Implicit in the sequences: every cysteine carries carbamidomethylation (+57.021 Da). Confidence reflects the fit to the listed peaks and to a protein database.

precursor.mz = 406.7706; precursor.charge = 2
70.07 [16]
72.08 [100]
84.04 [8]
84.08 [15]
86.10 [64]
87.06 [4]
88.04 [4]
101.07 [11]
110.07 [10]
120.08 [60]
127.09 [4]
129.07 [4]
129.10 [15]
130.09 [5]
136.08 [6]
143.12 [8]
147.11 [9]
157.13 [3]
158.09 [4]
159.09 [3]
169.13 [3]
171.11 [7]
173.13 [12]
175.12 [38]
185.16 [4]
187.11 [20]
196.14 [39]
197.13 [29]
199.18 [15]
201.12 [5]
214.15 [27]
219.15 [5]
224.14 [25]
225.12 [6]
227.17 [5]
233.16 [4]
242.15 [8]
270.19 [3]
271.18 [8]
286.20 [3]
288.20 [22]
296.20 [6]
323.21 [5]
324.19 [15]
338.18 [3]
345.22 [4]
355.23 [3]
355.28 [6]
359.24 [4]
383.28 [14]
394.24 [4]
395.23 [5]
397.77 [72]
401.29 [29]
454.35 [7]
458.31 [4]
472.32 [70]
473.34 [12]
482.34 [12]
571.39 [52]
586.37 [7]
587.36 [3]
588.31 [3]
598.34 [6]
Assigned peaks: 175.12 -> y1 +R; 288.20 -> y2 +L; 401.29 -> y3 +L; 472.32 -> y4 +A; 571.39 -> y5 +V; 286.20 -> y5++; 242.15 -> b2 +QL; 158.09 -> y1-NH3; 270.19 -> y2-H2O; 271.18 -> y2-NH3; 383.28 -> y3-H2O; 224.14 -> b2-H2O; 225.12 -> b2-NH3; 323.21 -> b3-H2O; 324.19 -> b3-NH3; 394.24 -> b4-H2O; 395.23 -> b4-NH3; 101.07 -> a1; 214.15 -> a2; 397.77 -> precursor-H2O++; 143.12 -> internal VA-CO; 171.11 -> internal VA; 199.18 -> internal LL-CO; 227.17 -> internal LL; 72.08 -> V immonium; 84.04 -> Q-NH3 immonium; 86.10 -> L/I immonium
Shortlist:
- QLVALLR, 95%
Calculated monoisotopic mass: 811.5280 Da | Precursor error: -1.6 ppm | Cleavages seen: 5 of 6 | Neutral mass: 811.527 Da

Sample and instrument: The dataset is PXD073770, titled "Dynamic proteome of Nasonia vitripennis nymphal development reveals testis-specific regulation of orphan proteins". Taxon: Nasonia vitripennis. Digestion enzyme: trypsin. Measured on Q Exactive HF.